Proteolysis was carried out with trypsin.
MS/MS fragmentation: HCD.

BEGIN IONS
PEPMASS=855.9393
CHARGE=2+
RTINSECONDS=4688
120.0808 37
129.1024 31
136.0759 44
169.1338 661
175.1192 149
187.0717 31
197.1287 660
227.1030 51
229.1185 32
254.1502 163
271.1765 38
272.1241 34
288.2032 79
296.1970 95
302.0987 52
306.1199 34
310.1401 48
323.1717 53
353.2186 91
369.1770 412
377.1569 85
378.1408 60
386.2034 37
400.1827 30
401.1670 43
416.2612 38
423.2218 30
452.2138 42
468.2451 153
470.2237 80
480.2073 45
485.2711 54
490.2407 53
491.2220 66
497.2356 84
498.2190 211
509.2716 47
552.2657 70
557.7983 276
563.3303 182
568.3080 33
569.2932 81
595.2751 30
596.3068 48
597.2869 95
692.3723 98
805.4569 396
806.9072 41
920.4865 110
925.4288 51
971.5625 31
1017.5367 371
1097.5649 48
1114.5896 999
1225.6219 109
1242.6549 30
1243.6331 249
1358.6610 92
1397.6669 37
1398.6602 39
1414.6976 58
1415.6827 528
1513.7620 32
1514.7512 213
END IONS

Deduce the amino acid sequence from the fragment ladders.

The precursor at m/z 855.9393 with charge 2+ has a neutral mass of 1709.864 Da.

The y-ion series, read from the C-terminus, with a start of 19.018 (water plus a proton):
y1 175.1192: +156.1014 = R
y2 288.2032: +113.0840 = L/I
y3 416.2612: +128.0580 = Q
y4 563.3303: +147.0691 = F
y5 692.3723: +129.0420 = E
y6 805.4569: +113.0846 = L/I
y7 920.4865: +115.0296 = D
y8 1017.5367: +97.0502 = P
y9 1114.5896: +97.0529 = P
y10 1243.6331: +129.0435 = a gap consistent with E
y11 1358.6610: +115.0279 = D
y12 1415.6827: +57.0217 = G
y13 1514.7512: +99.0685 = V
Delta (MH+ - last y): 196.12 = a gap that fits P + V (order open)

We read the b series from the N-terminus, starting from a proton (1.007):
b2 197.1287: +196.1214 = a gap that fits P + V (order open)
b3 296.1970: +99.0683 = V
b4 353.2186: +57.0216 = G
b5 468.2451: +115.0265 = D
b6 597.2869: +129.0418 = a gap consistent with E

These steps get as far as <gap 196.1214>VGD<gap 129.0418>PPDLEFQLR, leaving the gaps open. Mass does not tell L from I, so L stands for either.

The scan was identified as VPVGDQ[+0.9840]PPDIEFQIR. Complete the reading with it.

- VP: calculated 196.121, observed 196.1214
- Q[+0.9840]: calculated 129.043, observed 129.0418
Its calculated mass is 1709.862 Da, and the precursor gives 1709.864.

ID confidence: high, 99%
Peak annotations: 175.1192 -> y1; 288.2032 -> y2; 416.2612 -> y3; 563.3303 -> y4; 692.3723 -> y5; 805.4569 -> y6; 920.4865 -> y7; 1017.5367 -> y8; 509.2716 -> y8^2+; 1114.5896 -> y9; 557.7983 -> y9^2+; 1243.6331 -> y10; 1358.6610 -> y11; 1415.6827 -> y12; 1514.7512 -> y13; 197.1287 -> b2; 296.1970 -> b3; 353.2186 -> b4; 468.2451 -> b5; 597.2869 -> b6; 271.1765 -> y2-17; 1097.5649 -> y9-17; 1225.6219 -> y10-18; 1397.6669 -> y12-18; 1398.6602 -> y12-17; 169.1338 -> a2; 569.2932 -> a6; 227.1030 -> internal-Q[+0.9840]P; 229.1185 -> internal-DI; 254.1502 -> internal-PVG; 272.1241 -> internal-VGD; 302.0987 -> internal-GDQ[+0.9840]; 310.1401 -> internal-PPD; 369.1770 -> internal-PVGD; 401.1670 -> internal-VGDQ[+0.9840]; 423.2218 -> internal-PPDI; 498.2190 -> internal-PVGDQ[+0.9840]; 552.2657 -> internal-PPDIE; 595.2751 -> internal-PVGDQ[+0.9840]P; 120.0808 -> immonium F